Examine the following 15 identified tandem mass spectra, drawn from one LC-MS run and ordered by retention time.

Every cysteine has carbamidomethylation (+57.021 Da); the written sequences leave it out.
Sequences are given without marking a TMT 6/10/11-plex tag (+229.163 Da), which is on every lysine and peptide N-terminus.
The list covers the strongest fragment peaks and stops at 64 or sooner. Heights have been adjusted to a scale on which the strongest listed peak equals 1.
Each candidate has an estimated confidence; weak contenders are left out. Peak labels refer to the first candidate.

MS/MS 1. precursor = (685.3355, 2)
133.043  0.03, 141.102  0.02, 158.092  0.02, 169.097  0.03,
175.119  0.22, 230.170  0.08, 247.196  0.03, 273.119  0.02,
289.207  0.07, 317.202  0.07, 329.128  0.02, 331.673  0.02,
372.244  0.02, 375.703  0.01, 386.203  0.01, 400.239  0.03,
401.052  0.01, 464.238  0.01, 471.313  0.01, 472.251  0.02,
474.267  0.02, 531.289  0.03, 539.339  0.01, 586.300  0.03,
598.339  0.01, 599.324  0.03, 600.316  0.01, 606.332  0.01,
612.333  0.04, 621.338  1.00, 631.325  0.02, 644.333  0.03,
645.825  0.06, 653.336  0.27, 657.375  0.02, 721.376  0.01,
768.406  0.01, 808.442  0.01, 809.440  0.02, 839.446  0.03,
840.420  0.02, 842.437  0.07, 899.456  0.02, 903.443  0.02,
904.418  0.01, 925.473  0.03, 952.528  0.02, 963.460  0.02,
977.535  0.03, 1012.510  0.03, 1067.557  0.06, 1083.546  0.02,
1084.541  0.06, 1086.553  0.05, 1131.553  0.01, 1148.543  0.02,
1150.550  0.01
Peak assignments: y1+ +R 175.119, y4+ +ALD 474.267, b1+ +S 317.202, b2+ +M[Oxidation] 464.238, y1-NH3+ 158.092, y2-NH3+ 273.119, y3-NH3+ 386.203, y8-CH4SO+ 842.437, b2-CH4SO+ 400.239, b4-CH4SO+ 598.339, b4-H2O+ 644.333, b7-CH4SO+ 903.443, b9-CH4SO+ 1131.553, a1+ 289.207, p-CH4SO++ 653.336, tag ion 230.170
Candidate sequences:
1. SM[Oxidation]PTSM[Oxidation]ALDR (90%)
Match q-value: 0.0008 | Order not shown by the fragments: P3-M6, A7-D9

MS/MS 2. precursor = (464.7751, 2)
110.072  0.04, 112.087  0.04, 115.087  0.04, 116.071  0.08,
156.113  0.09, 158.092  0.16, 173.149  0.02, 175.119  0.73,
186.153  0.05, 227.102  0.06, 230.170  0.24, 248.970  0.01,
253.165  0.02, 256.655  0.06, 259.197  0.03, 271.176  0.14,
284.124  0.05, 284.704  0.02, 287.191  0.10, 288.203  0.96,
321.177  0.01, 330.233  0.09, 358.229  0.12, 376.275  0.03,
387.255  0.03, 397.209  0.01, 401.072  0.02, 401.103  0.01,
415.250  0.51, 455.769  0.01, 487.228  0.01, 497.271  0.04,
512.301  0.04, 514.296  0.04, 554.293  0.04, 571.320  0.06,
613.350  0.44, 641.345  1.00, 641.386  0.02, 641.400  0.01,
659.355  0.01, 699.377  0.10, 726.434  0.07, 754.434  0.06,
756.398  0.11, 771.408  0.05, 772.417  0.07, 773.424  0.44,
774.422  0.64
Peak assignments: y1+ +R 175.119, y2+ +I 288.203, y4+ +PE 514.296, y5+ +G 571.320, b1+ +G 287.191, b2+ +A 358.229, b3+ +G 415.250, b4+ +P 512.301, b5+ +E 641.345, b6+ +I 754.434, y1-NH3+ 158.092, y2-NH3+ 271.176, y4-NH3+ 497.271, y5-NH3+ 554.293, a1+ 259.197, a2+ 330.233, a3+ 387.255, a5+ 613.350, a6+ 726.434, p-H2O++ 455.769, internal-PE 227.102, internal-GPE 284.124, internal-GPEI 397.209, immonium R-NH3 112.087, tag ion 230.170
Candidate sequences:
1. GAGPEIR (98%)
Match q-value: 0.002 | Order not shown by the fragments: none

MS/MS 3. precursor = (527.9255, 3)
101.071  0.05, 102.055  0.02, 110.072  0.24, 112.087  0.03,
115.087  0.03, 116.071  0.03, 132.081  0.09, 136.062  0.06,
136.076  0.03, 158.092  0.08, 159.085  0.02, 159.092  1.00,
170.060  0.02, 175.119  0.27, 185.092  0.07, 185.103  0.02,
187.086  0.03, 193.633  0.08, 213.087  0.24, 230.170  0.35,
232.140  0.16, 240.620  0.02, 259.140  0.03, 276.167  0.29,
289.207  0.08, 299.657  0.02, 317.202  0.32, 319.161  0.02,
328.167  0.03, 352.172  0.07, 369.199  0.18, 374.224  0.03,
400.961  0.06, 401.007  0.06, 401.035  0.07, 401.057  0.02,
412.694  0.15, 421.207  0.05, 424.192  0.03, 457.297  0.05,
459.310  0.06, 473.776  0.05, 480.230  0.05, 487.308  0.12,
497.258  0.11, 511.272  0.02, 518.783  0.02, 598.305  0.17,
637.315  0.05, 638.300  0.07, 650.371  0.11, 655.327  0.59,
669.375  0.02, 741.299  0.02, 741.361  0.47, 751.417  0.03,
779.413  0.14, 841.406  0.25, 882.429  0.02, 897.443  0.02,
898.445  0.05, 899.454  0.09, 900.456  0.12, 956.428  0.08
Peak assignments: y1+ +R 175.119, y2+ +G 232.140, y3+ +H 369.199, y3++ 185.103, y4+ +Q 497.258, y5+ +T 598.305, y5++ 299.657, y6+ +G 655.327, y6++ 328.167, y7+ +W 841.406, y7++ 421.207, y8+ +D 956.428, b1+ +S 317.202, b5+ 741.361, y1-NH3+ 158.092, y3-NH3+ 352.172, y4-NH3+ 480.230, y4-NH3++ 240.620, y6-H2O+ 637.315, y6-NH3+ 638.300, y6-H2O++ 319.161, y7-NH3++ 412.694, b3-H2O+ 511.272, a1+ 289.207, internal-PD-CO 185.092, internal-PD 213.087, internal-GTQH 424.192, immonium Q 101.071, immonium H 110.072, immonium R-NH3 112.087, immonium W 159.092, tag ion 230.170
Candidate sequences:
1. SPDPDWGTQHGR (99%)
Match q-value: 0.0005 | Order not shown by the fragments: P2-P4

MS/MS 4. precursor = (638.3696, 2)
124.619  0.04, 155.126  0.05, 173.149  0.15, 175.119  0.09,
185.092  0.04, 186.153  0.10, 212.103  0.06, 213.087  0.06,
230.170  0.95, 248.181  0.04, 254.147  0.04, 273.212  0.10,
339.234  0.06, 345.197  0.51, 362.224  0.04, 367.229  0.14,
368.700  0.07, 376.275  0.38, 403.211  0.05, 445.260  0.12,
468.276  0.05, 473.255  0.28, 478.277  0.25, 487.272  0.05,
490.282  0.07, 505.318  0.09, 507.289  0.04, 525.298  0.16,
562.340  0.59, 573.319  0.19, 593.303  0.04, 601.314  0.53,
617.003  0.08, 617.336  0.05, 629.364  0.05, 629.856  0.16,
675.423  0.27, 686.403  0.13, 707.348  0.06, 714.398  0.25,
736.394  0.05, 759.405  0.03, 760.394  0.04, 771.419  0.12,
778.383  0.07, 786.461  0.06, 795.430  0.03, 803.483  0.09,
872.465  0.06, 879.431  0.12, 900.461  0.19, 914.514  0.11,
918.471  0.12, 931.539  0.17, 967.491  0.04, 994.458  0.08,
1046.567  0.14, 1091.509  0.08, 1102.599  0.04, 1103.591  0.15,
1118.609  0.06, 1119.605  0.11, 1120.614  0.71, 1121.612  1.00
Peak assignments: y1+ +K 376.275, y2+ +E 505.318, y3+ +G 562.340, y4+ +I 675.423, y5+ +Q 803.483, y6+ +Q 931.539, b1+ +D 345.197, b2+ +Q 473.255, b3+ +Q 601.314, b4+ +I 714.398, b5+ +G 771.419, b6+ +E 900.461, y5-NH3+ 786.461, y6-NH3+ 914.514, a2+ 445.260, a3+ 573.319, a4+ 686.403, a6+ 872.465, p-H2O++ 629.364, p-NH3++ 629.856, tag ion 230.170
Candidate sequences:
1. DQQIGEK (99%)
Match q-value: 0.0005 | Order not shown by the fragments: none

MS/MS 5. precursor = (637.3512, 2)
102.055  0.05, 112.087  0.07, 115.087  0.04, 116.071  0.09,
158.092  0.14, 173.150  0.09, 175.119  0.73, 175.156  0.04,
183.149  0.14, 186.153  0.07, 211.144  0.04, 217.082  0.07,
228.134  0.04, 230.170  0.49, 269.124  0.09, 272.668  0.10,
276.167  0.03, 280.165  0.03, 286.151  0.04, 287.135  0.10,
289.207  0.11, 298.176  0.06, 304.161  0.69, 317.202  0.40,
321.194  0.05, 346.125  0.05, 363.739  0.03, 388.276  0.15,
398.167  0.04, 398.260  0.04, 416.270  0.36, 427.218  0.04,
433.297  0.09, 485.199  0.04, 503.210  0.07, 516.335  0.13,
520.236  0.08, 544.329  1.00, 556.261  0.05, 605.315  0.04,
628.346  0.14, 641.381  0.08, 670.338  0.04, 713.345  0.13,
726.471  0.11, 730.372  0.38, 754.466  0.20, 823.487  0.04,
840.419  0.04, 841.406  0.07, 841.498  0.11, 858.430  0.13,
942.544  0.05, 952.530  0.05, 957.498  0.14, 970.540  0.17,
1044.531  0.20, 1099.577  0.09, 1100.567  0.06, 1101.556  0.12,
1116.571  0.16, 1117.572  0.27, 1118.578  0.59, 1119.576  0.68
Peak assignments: y1+ +R 175.119, y2+ +E 304.161, y4+ +SE 520.236, y6+ +PI 730.372, y7+ +Q 858.430, y8+ +V 957.498, b1+ +S 317.202, b2+ +V 416.270, b3+ +Q 544.329, b4+ +P 641.381, b5+ +I 754.466, b6+ +S 841.498, b7+ +E 970.540, b8+ +E 1099.577, y1-NH3+ 158.092, y2-H2O+ 286.151, y2-NH3+ 287.135, y4-NH3+ 503.210, y6-NH3+ 713.345, y7-H2O+ 840.419, y7-NH3+ 841.406, b2-H2O+ 398.260, b6-H2O+ 823.487, b7-H2O+ 952.530, a1+ 289.207, a2+ 388.276, a3+ 516.335, a5+ 726.471, a7+ 942.544, p-H2O++ 628.346, internal-PI-CO 183.149, internal-PI 211.144, internal-SE 217.082, internal-VQ 228.134, internal-PIS-H2O 280.165, internal-PIS 298.176, internal-SEE 346.125, internal-PISE 427.218, internal-PISEE 556.261, immonium E 102.055, immonium R-NH3 112.087, tag ion 230.170
Candidate sequences:
1. SVQPISEER (99%)
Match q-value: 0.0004 | Order not shown by the fragments: none

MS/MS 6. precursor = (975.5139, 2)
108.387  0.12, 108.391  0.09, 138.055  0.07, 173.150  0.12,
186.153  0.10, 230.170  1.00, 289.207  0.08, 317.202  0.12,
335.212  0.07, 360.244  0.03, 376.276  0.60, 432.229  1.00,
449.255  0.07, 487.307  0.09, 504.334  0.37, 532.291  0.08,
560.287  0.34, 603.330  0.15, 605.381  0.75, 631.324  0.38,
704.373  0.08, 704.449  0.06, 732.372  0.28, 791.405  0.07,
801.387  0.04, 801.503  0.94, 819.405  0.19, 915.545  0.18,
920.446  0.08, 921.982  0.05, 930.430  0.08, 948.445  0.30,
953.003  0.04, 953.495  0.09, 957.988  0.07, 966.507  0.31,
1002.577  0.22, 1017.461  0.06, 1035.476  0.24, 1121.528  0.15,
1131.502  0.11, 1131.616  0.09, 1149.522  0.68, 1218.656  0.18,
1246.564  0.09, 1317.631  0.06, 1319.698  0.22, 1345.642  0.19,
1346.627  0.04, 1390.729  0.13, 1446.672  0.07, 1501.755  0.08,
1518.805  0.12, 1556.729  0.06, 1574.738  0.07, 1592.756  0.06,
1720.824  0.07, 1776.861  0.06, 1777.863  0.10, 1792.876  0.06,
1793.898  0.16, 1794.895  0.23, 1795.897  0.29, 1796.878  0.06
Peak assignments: y1+ +K 376.276, y2+ +Q 504.334, y3+ +T 605.381, y4+ +V 704.449, y5+ +P 801.503, y6+ +N 915.545, y7+ +S 1002.577, y8+ +E 1131.616, y9+ +S 1218.656, y10+ +T 1319.698, y11+ +A 1390.729, y12+ +Q 1518.805, b1+ +S 317.202, b2+ +D 432.229, b3+ +Q 560.287, b4+ +A 631.324, b5+ +T 732.372, b6+ +S 819.405, b7+ +E 948.445, b8+ +S 1035.476, b9+ +N 1149.522, b10+ +P 1246.564, b11+ +V 1345.642, b13+ +TQ 1574.738, y2-NH3+ 487.307, y12-NH3+ 1501.755, b6-H2O+ 801.387, b7-H2O+ 930.430, b8-H2O+ 1017.461, b9-H2O+ 1131.502, b13-H2O+ 1556.729, a1+ 289.207, a3+ 532.291, a4+ 603.330, a5+ 704.373, a6+ 791.405, a7+ 920.446, a9+ 1121.528, p-H2O++ 966.507, tag ion 230.170
Candidate sequences:
1. SDQATSESNPVTQK (99%)
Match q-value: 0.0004 | Order not shown by the fragments: none

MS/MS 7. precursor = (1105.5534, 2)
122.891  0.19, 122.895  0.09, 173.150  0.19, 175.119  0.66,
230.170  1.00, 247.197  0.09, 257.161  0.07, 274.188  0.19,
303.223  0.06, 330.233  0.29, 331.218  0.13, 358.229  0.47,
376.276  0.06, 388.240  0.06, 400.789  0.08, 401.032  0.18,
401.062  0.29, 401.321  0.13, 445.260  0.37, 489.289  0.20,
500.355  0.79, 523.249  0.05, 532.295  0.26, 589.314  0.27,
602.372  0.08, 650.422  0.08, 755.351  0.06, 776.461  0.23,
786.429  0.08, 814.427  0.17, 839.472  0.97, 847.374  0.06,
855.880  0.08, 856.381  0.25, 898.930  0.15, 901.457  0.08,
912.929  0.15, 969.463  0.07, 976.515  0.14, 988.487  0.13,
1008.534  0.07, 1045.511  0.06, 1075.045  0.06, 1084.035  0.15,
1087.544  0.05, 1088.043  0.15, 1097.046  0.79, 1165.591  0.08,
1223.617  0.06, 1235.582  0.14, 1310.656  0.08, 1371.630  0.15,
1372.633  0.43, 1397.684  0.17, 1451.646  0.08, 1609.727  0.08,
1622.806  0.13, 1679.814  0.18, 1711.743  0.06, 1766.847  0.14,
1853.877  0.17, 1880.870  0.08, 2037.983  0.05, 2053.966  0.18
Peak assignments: y1+ +R 175.119, y2+ +V 274.188, y4+ +LI 500.355, y7+ +HSD 839.472, y11+ 1165.591, b1+ +Q 358.229, b2+ +S 445.260, b3+ +S 532.295, b4+ +G 589.314, b7+ +PGA 814.427, b8+ +S 901.457, b9+ +S 988.487, b10+ +G 1045.511, b14+ 1371.630, b17++ +HSD 855.880, y2-NH3+ 257.161, b17-NH3++ 847.374, a1+ 330.233, a7+ 786.429, p-NH3++ 1097.046, tag ion 230.170
Candidate sequences:
1. QSSGPGASSGPGGDHSDLIVR (99%)
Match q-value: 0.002 | Order not shown by the fragments: P5-A7, P11-D14, H15-D17

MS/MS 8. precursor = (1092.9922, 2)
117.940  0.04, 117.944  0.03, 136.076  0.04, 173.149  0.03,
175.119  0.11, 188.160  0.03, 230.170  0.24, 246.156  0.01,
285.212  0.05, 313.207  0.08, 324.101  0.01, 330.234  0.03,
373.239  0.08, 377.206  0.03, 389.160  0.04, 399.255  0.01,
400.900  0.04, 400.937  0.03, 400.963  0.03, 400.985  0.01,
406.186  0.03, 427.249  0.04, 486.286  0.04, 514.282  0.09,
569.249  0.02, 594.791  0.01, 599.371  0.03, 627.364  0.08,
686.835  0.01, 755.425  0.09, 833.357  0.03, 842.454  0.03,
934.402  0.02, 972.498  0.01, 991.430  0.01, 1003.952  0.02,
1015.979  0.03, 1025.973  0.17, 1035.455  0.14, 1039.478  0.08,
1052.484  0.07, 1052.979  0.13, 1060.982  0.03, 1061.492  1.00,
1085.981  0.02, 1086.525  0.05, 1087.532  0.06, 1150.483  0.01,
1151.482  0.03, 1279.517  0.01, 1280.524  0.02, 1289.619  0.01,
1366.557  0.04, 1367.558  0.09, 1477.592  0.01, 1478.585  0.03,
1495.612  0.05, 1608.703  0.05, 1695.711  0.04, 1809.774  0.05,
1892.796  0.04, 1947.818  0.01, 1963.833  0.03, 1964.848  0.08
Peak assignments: y1+ +R 175.119, y2+ +A 246.156, y3+ +C 406.186, y4+ +Y 569.249, y6+ +TY 833.357, y7+ +T 934.402, y8+ +T 1035.455, y9+ +D 1150.483, y10+ +E 1279.517, y11+ +S 1366.557, b1+ +M[Oxidation] 377.206, y3-NH3+ 389.160, y12-NH3+ 1477.592, b2-CH4SO+ 427.249, b3-CH4SO+ 514.282, b4-CH4SO+ 627.364, b5-CH4SO+ 755.425, b6-CH4SO+ 842.454, b8-CH4SO+ 1086.525, immonium Y 136.076, tag ion 230.170, b8-CH4SO+ isotope 1087.532, y10+ isotope 1280.524
Candidate sequences:
1. M[Oxidation]NSLQSEDTTTYYCAR (90%)
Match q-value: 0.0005 | Order not shown by the fragments: N2-Q5, T11-Y12

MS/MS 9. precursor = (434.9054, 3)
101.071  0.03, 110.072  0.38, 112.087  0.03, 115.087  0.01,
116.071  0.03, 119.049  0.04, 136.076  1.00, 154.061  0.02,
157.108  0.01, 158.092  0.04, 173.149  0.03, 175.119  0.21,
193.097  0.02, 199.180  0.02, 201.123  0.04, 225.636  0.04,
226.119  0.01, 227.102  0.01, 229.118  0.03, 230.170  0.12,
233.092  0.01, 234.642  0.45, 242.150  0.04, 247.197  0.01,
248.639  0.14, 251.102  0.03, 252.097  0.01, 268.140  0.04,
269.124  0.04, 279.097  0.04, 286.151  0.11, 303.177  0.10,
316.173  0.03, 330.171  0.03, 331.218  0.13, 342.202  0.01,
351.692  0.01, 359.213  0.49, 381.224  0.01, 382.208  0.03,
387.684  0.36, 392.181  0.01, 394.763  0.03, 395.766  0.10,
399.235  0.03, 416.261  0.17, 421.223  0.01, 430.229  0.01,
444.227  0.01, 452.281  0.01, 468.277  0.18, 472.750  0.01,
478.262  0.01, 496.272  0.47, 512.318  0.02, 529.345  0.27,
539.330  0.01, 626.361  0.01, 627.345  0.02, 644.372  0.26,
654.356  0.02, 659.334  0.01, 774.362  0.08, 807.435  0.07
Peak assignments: y1+ +R 175.119, y2+ +Q 303.177, y3+ +L 416.261, y4+ +L 529.345, y5+ +D 644.372, y6+ +Y 807.435, y7++ +H 472.750, b1+ +E 359.213, b2+ +H 496.272, b2++ 248.639, b3+ +Y 659.334, b3++ 330.171, b4+ +D 774.362, b4++ 387.684, b5++ +L 444.227, y1-H2O+ 157.108, y1-NH3+ 158.092, y2-NH3+ 286.151, y3-NH3+ 399.235, y4-NH3+ 512.318, y5-H2O+ 626.361, y5-NH3+ 627.345, b2-H2O+ 478.262, a1+ 331.218, a2+ 468.277, internal-DL-CO 201.123, internal-DL 229.118, internal-LQ 242.150, internal-YD-CO 251.102, internal-YD 279.097, internal-DLL 342.202, internal-YDL 392.181, immonium Q 101.071, immonium H 110.072, immonium R-NH3 112.087, immonium Y 136.076, tag ion 230.170
Candidate sequences:
1. EHYDLLQR (99%)
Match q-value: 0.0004 | Order not shown by the fragments: none

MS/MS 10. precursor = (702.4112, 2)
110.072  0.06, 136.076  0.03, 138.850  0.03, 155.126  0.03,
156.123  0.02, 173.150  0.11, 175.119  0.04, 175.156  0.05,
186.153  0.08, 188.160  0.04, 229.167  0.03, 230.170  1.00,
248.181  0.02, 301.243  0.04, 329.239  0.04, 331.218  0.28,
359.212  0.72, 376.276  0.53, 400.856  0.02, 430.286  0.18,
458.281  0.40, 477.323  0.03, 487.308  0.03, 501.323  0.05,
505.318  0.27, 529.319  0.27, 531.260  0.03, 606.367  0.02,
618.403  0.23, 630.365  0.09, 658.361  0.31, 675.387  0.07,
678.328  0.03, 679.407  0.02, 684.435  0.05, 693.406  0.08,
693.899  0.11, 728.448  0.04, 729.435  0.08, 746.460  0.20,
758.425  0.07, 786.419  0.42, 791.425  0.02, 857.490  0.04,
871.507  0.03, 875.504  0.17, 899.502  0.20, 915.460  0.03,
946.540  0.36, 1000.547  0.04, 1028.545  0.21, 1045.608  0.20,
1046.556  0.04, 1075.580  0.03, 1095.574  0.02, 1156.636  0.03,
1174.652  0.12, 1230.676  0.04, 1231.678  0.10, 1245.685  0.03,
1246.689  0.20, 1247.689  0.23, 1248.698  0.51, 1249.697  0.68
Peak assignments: y1+ +K 376.276, y2+ +E 505.318, y3+ +L 618.403, y4+ +Q 746.460, y5+ +E 875.504, y6+ +A 946.540, y7+ +V 1045.608, b1+ +E 359.212, b2+ +V 458.281, b3+ +A 529.319, b4+ +E 658.361, b5+ +Q 786.419, b6+ +L 899.502, b7+ +E 1028.545, y2-H2O+ 487.308, y4-H2O+ 728.448, y4-NH3+ 729.435, y5-H2O+ 857.490, a1+ 331.218, a2+ 430.286, a3+ 501.323, a4+ 630.365, a5+ 758.425, a6+ 871.507, a7+ 1000.547, p-H2O++ 693.406, p-NH3++ 693.899, tag ion 230.170
Candidate sequences:
1. EVAEQLEK (99%)
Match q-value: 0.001 | Order not shown by the fragments: none

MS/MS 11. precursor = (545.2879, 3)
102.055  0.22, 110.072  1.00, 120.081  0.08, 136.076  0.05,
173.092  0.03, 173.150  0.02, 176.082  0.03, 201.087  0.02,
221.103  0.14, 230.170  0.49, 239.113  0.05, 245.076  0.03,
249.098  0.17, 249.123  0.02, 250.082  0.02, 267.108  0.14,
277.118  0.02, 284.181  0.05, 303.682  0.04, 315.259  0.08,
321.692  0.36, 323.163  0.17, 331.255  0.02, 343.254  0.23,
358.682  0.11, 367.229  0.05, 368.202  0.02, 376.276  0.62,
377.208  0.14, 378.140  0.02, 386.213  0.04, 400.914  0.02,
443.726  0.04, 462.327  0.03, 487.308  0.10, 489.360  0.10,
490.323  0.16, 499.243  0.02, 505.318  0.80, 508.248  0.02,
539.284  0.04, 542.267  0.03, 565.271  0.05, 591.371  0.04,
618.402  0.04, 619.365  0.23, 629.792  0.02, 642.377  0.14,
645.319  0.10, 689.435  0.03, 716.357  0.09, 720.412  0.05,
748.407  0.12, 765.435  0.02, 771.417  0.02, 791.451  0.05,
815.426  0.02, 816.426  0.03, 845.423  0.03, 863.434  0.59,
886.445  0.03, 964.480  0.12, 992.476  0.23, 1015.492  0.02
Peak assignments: y1+ +K 376.276, y2+ +E 505.318, y3+ +H 642.377, y3++ 321.692, y4+ +E 771.417, y4++ 386.213, y5+ +D 886.445, y5++ 443.726, y6+ +E 1015.492, y6++ 508.248, b1+ +L 343.254, b2+ +F 490.323, b3+ +E 619.365, b4+ +E 748.407, b5+ +D 863.434, b6+ +E 992.476, b7++ +H 565.271, b8++ +E 629.792, y2-H2O+ 487.308, y4-H2O++ 377.208, y6-H2O++ 499.243, b5-H2O+ 845.423, a1+ 315.259, a2+ 462.327, a3+ 591.371, a4+ 720.412, a6+ 964.480, p-H2O+++ 539.284, internal-EH-CO 239.113, internal-ED 245.076, internal-EH-H2O 249.098, internal-FE-CO 249.123, internal-EH 267.108, internal-FE 277.118, immonium E 102.055, immonium H 110.072, immonium F 120.081, tag ion 230.170
Candidate sequences:
1. LFEEDEHEK (99%)
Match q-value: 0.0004 | Order not shown by the fragments: none

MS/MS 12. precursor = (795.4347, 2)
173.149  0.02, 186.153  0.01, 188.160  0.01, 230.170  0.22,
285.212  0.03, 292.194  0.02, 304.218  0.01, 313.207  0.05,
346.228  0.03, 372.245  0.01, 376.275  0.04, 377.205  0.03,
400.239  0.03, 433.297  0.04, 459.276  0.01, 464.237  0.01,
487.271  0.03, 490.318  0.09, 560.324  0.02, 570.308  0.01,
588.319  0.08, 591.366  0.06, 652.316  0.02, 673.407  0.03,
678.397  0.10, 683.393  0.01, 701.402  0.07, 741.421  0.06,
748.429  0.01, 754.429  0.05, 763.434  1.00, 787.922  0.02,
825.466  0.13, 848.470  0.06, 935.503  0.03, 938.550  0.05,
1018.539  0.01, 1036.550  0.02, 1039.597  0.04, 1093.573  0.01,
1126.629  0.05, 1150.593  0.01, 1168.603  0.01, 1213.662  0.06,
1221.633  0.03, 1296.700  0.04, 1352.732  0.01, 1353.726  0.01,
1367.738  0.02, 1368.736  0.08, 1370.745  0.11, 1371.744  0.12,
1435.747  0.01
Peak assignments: y1+ +K 376.275, y2+ +G 433.297, y3+ +G 490.318, y4+ +T 591.366, y5+ +S 678.397, y6+ +F 825.466, y7+ +I 938.550, y8+ +T 1039.597, y9+ +S 1126.629, y10+ +S 1213.662, b1+ +M[Oxidation] 377.205, b2+ +S 464.237, b4+ +ST 652.316, b2-CH4SO+ 400.239, b3-CH4SO+ 487.271, b4-CH4SO+ 588.319, b5-CH4SO+ 701.402, b6-CH4SO+ 848.470, b7-CH4SO+ 935.503, b8-CH4SO+ 1036.550, b9-CH4SO+ 1093.573, b10-CH4SO+ 1150.593, p-CH4SO++ 763.434, tag ion 230.170
Candidate sequences:
1. M[Oxidation]SSTIFSTGGK (99%)
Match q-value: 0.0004 | Order not shown by the fragments: none

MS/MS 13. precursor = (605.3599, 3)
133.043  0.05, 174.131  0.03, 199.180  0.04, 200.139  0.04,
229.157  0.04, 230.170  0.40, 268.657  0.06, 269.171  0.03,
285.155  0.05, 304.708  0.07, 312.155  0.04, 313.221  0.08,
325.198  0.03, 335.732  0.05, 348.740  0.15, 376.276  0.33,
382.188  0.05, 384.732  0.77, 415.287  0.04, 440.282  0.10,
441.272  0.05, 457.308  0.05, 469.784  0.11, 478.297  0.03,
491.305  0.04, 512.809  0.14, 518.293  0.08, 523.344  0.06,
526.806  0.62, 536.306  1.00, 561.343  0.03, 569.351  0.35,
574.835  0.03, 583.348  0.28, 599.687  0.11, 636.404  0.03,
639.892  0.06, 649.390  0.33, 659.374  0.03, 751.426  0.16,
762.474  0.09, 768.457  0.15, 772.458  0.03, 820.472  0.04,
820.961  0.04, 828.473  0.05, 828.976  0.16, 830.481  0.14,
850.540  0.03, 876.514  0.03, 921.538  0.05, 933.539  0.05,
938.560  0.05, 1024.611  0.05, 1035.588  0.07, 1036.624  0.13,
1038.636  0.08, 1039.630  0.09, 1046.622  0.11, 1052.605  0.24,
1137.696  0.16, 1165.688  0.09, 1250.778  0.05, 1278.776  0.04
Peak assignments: y1+ +K 376.276, y2+ +C 536.306, y2++ 268.657, y3+ +I 649.390, y3++ 325.198, y4+ +L 762.474, y5+ +N 876.514, y6+ +G 933.539, y7+ +L 1046.622, b2+ +AR 457.308, b2++ 229.157, b5+ +PVD 768.457, b5++ 384.732, b6++ +L 441.272, b7+ +G 938.560, b7++ 469.784, b8+ +N 1052.605, b8++ 526.806, b9+ +L 1165.688, b9++ 583.348, b10+ +I 1278.776, b10++ 639.892, b2-NH3+ 440.282, b3-NH3++ 269.171, b4-NH3+ 636.404, b5-NH3+ 751.426, b7-NH3+ 921.538, b8-NH3++ 518.293, b9-NH3++ 574.835, a8+ 1024.611, a9+ 1137.696, a10+ 1250.778, p-NH3+++ 599.687, internal-LGN 285.155, internal-PVD 312.155, immonium C(cam) 133.043, tag ion 230.170
Candidate sequences:
1. ARPVDLGNLICK (99%)
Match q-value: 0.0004 | Order not shown by the fragments: A1-R2, P3-D5

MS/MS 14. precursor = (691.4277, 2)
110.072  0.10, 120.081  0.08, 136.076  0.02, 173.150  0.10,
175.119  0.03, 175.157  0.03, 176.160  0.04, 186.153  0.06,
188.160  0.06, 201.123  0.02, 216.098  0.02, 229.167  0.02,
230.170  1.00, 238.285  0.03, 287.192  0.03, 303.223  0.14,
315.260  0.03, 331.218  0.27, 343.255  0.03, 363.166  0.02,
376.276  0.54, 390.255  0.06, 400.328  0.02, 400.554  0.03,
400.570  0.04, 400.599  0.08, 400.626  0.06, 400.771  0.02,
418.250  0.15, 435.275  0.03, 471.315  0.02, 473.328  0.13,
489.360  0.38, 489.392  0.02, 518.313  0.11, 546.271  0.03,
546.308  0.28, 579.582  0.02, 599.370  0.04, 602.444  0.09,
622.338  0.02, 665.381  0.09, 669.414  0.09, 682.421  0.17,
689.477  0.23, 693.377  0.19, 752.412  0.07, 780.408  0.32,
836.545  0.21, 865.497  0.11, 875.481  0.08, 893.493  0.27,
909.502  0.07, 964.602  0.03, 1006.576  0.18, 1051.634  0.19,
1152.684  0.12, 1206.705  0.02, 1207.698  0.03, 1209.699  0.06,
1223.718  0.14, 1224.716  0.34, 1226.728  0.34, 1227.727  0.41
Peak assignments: y1+ +K 376.276, y2+ +L 489.360, y3+ +I 602.444, y4+ +S 689.477, y5+ +F 836.545, y6+ +Q 964.602, y7+ +S 1051.634, b1+ +T 331.218, b2+ +S 418.250, b3+ +Q 546.308, b4+ +F 693.377, b5+ +S 780.408, b6+ +I 893.493, b7+ +L 1006.576, b6-H2O+ 875.481, a1+ 303.223, a2+ 390.255, a3+ 518.313, a4+ 665.381, a5+ 752.412, a6+ 865.497, p-H2O++ 682.421, internal-SI 201.123, internal-SQ 216.098, internal-SQF 363.166, immonium F 120.081, tag ion 230.170
Candidate sequences:
1. TSQFSILK (99%)
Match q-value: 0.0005 | Order not shown by the fragments: none

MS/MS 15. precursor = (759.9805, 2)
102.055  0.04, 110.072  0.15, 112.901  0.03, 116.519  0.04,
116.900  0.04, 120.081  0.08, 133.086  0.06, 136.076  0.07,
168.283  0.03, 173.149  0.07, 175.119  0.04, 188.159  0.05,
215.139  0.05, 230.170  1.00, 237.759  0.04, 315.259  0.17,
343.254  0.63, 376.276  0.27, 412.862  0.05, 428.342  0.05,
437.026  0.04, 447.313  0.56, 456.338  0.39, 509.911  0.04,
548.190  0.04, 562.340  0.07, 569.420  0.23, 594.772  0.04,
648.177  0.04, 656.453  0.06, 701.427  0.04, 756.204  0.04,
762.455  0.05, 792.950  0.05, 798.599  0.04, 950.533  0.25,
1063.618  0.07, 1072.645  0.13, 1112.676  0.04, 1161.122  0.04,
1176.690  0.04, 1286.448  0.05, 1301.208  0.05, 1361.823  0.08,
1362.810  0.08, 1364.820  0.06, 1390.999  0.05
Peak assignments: y1+ +K 376.276, y2+ +A 447.313, y3+ +D 562.340, y5+ +SL 762.455, y7+ +ST 950.533, y8+ +L 1063.618, b1+ +L 343.254, b2+ +L 456.338, b3+ +L 569.420, b4+ +S 656.453, b8+ 1072.645, a1+ 315.259, a2+ 428.342, tag ion 230.170
Candidate sequences:
1. LLLSTSLDAK (99%)
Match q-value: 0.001 | Order not shown by the fragments: S6-L7

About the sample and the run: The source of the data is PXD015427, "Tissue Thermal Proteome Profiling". The sample analysed here came from Rattus norvegicus. Thermal proteome profiling is applied to tissues from animals dosed with the histone deacetylase inhibitor panobinostat, and to whole blood, to map proteome-wide thermal stability and organ-specific target and off-target engagement. Samples heated across a temperature range are multiplexed with TMT10 labels, so each run holds several temperature points. Protease used: trypsin. Instrument used: Q Exactive. Fragmentation used: HCD.